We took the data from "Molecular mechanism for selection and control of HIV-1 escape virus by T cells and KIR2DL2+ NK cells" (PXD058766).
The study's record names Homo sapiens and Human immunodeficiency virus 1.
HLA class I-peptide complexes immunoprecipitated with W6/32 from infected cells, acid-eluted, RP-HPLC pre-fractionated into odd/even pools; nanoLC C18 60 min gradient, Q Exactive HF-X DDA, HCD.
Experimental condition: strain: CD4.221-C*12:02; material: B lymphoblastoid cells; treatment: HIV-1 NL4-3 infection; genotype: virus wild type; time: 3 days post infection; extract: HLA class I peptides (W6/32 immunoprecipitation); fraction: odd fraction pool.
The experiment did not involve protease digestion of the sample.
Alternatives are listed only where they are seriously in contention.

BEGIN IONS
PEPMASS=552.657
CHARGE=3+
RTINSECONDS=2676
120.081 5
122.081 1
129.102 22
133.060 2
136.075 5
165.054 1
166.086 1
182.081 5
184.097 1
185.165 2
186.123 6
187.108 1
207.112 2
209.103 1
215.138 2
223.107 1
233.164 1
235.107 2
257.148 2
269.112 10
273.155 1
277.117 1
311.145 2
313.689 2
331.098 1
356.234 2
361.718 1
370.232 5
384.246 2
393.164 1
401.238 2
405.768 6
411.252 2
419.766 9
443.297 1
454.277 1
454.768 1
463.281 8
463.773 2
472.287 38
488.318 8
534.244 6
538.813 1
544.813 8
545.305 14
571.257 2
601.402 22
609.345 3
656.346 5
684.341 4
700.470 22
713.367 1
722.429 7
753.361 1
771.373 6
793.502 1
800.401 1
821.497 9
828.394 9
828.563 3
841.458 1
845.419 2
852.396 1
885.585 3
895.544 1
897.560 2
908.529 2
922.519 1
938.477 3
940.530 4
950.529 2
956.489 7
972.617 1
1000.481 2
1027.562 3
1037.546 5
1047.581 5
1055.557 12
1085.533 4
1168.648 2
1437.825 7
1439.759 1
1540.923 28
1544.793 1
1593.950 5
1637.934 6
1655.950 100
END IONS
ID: DGQRNLSGKVILRVT
Confidence: 99%
Competing matches: none found
PTMs: none; Theoretical neutral mass: 1654.9479 Da; Share of listed intensity explained: 50%; Bond coverage: 9 of 14; Protein: CD83 antigen (CD83, Q01151); Observed mass: 1654.949 Da
Annotated peaks: 273.155 [int SGK] | 443.297 [y8++] | 488.318 [y4] | 571.257 [b5] | 601.402 [y5] | 656.346 [a6] | 684.341 [b6] | 700.470 [y6] | 753.361 [b7-H2O] | 771.373 [b7] | 800.401 [a8] | 828.394 [b8] | 828.563 [y7] | 885.585 [y8] | 938.477 [b9-H2O] | 956.489 [b9] | 972.617 [y9] | 1027.562 [a10] | 1037.546 [b10-H2O] | 1055.557 [b10] | 1168.648 [b11] | 1437.825 [b13] | 1540.923 [y14] | 1655.950 [p]